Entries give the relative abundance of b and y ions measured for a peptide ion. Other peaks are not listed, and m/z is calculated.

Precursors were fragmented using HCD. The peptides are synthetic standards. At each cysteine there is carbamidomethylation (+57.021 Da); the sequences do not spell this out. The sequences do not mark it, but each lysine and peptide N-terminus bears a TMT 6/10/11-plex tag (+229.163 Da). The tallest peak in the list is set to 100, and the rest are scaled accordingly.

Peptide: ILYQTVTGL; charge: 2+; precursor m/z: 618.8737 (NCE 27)
```text
{132.102, 6%} = y1
{189.123, 17%} = y2
{290.171, 52%} = y3
{343.254, 2%} = b1
{389.239, 4%} = y4
{456.338, 11%} = b2
{490.287, 2%} = y5
{619.402, 100%} = b3
{747.460, 27%} = b4
{848.508, 46%} = b5
{947.576, 53%} = b6
{1048.624, 9%} = b7
{1105.646, 5%} = b8
```

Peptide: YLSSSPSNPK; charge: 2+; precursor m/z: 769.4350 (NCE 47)
```text
{376.276, 31%} = y1
{393.234, 100%} = b1
{473.328, 92%} = y2
{506.318, 40%} = b2
{587.371, 7%} = y3
{593.350, 33%} = b3
{674.403, 4%} = y4
{680.382, 20%} = b4
{767.414, 11%} = b5
{771.456, 9%} = y5
{1065.541, 3%} = b8
```

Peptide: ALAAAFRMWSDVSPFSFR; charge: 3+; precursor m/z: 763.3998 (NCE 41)
```text
{175.119, 53%} = y1
{301.207, 41%} = b1
{322.187, 11%} = y2
{409.219, 10%} = y3
{414.291, 29%} = b2
{465.790, 16%} = b7^2+
{485.328, 40%} = b3
{531.310, 3%} = b8^2+
{556.288, 4%} = y4
{556.366, 61%} = b4
{624.350, 5%} = b9^2+
{627.403, 72%} = b5
{653.341, 29%} = y5
{667.866, 5%} = b10^2+
{725.379, 100%} = b11^2+
{740.373, 27%} = y6
{757.864, 2%} = y12^2+
{774.471, 18%} = b6
{774.913, 18%} = b12^2+
{818.429, 30%} = b13^2+
{831.398, 2%} = y13^2+
{839.441, 84%} = y7
{866.956, 3%} = b14^2+
{902.435, 3%} = y15^2+
{937.954, 6%} = y16^2+
{940.490, 3%} = b15^2+
{954.468, 14%} = y8
{984.006, 1%} = b16^2+
{994.496, 6%} = y17^2+
{1041.500, 33%} = y9
{1057.540, 7%} = b17^2+
{1227.579, 21%} = y10
{1358.620, 19%} = y11
{1449.751, 5%} = b11
{1635.851, 2%} = b13
```

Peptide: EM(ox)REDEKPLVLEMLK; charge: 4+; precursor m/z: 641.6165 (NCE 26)
```text
{376.276, 71%} = y1
{453.713, 43%} = b5^2+
{489.360, 57%} = y2
{567.980, 29%} = b10^3+
{605.674, 86%} = b11^3+
{620.400, 43%} = y3
{648.689, 100%} = b12^3+
{692.369, 86%} = b13^3+
{730.063, 71%} = b14^3+
{735.751, 43%} = y14^3+
{749.443, 29%} = y4
{829.520, 29%} = y10^2+
{851.466, 29%} = b10^2+
{862.527, 14%} = y5
{972.529, 14%} = b12^2+
```

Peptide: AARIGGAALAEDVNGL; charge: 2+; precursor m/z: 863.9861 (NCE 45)
```text
{132.102, 18%} = y1
{189.123, 23%} = y2
{301.207, 52%} = b1
{303.166, 3%} = y3
{372.244, 35%} = b2
{449.277, 100%} = b8^2+
{505.819, 94%} = b9^2+
{528.346, 27%} = b3
{541.338, 59%} = b10^2+
{605.859, 40%} = b11^2+
{663.372, 96%} = b12^2+
{755.473, 10%} = b6
{826.510, 29%} = b7
{897.547, 52%} = b8
{1010.631, 19%} = b9
{1081.668, 10%} = b10
{1210.711, 9%} = b11
{1325.737, 36%} = b12
```

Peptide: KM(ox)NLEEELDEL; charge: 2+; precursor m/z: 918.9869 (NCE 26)
```text
{376.171, 2%} = y3
{489.255, 1%} = y4
{545.820, 14%} = b5^2+
{587.428, 4%} = b1
{610.341, 17%} = b6^2+
{618.298, 1%} = y5
{674.863, 48%} = b7^2+
{731.405, 39%} = b8^2+
{734.464, 2%} = b2
{788.918, 100%} = b9^2+
{853.440, 76%} = b10^2+
{961.591, 2%} = b4
{1090.633, 2%} = b5
{1219.676, 2%} = b6
{1348.718, 2%} = b7
{1461.802, 1%} = b8
```

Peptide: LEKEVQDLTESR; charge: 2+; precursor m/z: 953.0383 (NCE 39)
```text
{175.119, 27%} = y1
{262.151, 69%} = y2
{343.254, 19%} = b1
{391.194, 6%} = y3
{472.297, 18%} = b2
{492.241, 7%} = y4
{593.366, 7%} = b6^2+
{605.325, 100%} = y5
{650.879, 60%} = b7^2+
{707.421, 14%} = b8^2+
{717.393, 11%} = y10^2+
{720.352, 6%} = y6
{757.945, 7%} = b9^2+
{781.915, 5%} = y11^2+
{822.466, 8%} = b10^2+
{829.555, 8%} = b3
{848.411, 7%} = y7
{865.982, 4%} = b11^2+
{947.479, 14%} = y8
{958.597, 15%} = b4
{1057.666, 8%} = b5
{1076.522, 5%} = y9
{1185.724, 4%} = b6
{1300.751, 24%} = b7
{1413.835, 2%} = b8
{1433.780, 4%} = y10
{1562.822, 2%} = y11
{1643.926, 2%} = b10
{1730.958, 4%} = b11
```

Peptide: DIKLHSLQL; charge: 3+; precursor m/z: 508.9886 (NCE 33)
```text
{132.102, 6%} = y1
{260.160, 18%} = y2
{345.197, 5%} = b1
{408.273, 12%} = b3^2+
{458.281, 2%} = b2
{464.815, 56%} = b4^2+
{533.345, 74%} = b5^2+
{534.342, 6%} = y7^2+
{576.861, 100%} = b6^2+
{590.884, 4%} = y8^2+
{633.403, 66%} = b7^2+
{697.432, 11%} = b8^2+
{928.623, 3%} = b4
```

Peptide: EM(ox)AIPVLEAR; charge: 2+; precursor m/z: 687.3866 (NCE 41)
```text
{175.119, 98%} = y1
{246.156, 100%} = y2
{359.213, 59%} = b1
{375.199, 8%} = y3
{488.283, 10%} = y4
{506.248, 14%} = b2
{577.285, 41%} = b3
{587.351, 3%} = y5
{684.404, 88%} = y6
{690.369, 47%} = b4
{797.488, 17%} = y7
{868.525, 49%} = y8
{886.491, 17%} = b6
```

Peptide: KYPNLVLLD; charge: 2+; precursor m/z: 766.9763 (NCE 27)
```text
{247.129, 3%} = y2
{360.213, 2%} = y3
{481.297, 3%} = b4^2+
{537.839, 15%} = b5^2+
{587.373, 61%} = b6^2+
{643.915, 100%} = b7^2+
{700.458, 60%} = b8^2+
{750.491, 3%} = b2
{783.461, 1%} = y7
{1074.671, 1%} = b5
{1173.740, 3%} = b6
{1286.824, 1%} = b7
```

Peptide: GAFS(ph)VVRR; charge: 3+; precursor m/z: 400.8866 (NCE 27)
```text
{120.081, 30%} = Imm-F
{166.114, 10%} = y2^2+
{175.119, 100%} = y1
{215.648, 18%} = y3^2+
{265.182, 56%} = y4^2+
{287.192, 3%} = b1
{331.220, 12%} = y2
{358.229, 59%} = b2
{430.288, 19%} = y3
{505.297, 25%} = b3
```

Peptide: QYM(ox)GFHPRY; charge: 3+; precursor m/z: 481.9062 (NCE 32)
```text
{120.081, 26%} = Imm-F
{182.081, 6%} = y1
{286.651, 15%} = y4^2+
{338.182, 5%} = y2
{358.229, 30%} = b1
{360.185, 2%} = y5^2+
{388.696, 3%} = y6^2+
{435.235, 100%} = y3
{505.242, 4%} = b6^2+
{521.292, 47%} = b2
{572.294, 45%} = y4
{668.328, 9%} = b3
{719.362, 9%} = y5
{725.349, 26%} = b4
{776.384, 31%} = y6
{872.417, 17%} = b5
```

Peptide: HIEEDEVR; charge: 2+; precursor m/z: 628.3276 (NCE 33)
```text
{175.119, 41%} = y1
{274.187, 100%} = y2
{367.229, 37%} = b1
{369.703, 3%} = b4^2+
{403.230, 59%} = y3
{427.216, 16%} = b5^2+
{480.313, 18%} = b2
{491.738, 21%} = b6^2+
{518.257, 15%} = y4
{541.272, 3%} = b7^2+
{609.356, 18%} = b3
{647.299, 14%} = y5
{738.398, 13%} = b4
{776.342, 15%} = y6
{853.425, 54%} = b5
{889.426, 29%} = y7
{982.468, 56%} = b6
{1081.536, 12%} = b7
```

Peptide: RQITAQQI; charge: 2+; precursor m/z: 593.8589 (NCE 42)
```text
{132.102, 24%} = y1
{260.160, 12%} = y2
{364.734, 56%} = b4^2+
{400.253, 37%} = b5^2+
{464.282, 100%} = b6^2+
{528.312, 25%} = b7^2+
{627.414, 10%} = b3
{728.462, 26%} = b4
{799.499, 48%} = b5
{927.557, 39%} = b6
{1055.616, 4%} = b7
```